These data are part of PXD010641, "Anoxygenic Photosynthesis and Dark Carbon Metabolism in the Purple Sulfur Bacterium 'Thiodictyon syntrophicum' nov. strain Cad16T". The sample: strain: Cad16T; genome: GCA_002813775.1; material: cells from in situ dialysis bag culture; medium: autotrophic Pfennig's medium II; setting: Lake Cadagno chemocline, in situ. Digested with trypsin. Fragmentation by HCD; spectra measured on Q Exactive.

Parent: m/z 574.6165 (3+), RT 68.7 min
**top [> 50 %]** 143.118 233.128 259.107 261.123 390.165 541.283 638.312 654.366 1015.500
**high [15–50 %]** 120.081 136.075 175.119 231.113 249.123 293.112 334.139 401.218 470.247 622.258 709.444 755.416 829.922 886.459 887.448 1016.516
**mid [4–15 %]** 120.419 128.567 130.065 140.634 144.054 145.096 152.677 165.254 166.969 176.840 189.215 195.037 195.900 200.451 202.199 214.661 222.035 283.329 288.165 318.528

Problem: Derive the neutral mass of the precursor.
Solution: M = (m/z − 1.00728) × 3 = 1720.828 Da.

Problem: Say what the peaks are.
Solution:
mz,ion
175.119,y1 +R
470.247,y4 +SAH
541.283,y5 +A
654.366,y6 +I
755.416,y7 +T
886.459,y8 +M
1015.500,y9 +E
638.312,y11++ +PY
334.139,b3 +EFG
259.107,b2-H2O
249.123,a2
233.128,int PY-CO
261.123,int PY
293.112,int YE
390.165,int PYE
120.081,F immonium
136.075,Y immonium

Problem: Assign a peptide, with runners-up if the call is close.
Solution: EFGIPYEMTIASAHR
Estimated confidence: 99%
Other candidates: none found

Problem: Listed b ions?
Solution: b3.

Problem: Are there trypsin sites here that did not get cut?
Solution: It has none.

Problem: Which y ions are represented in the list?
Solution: y1, y4, y5, y6, y7, y8, y9 and y11.

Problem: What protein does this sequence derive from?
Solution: N5-carboxyaminoimidazole ribonucleotide mutase (purE, A0A2K8UBV4), residues 40 to 54.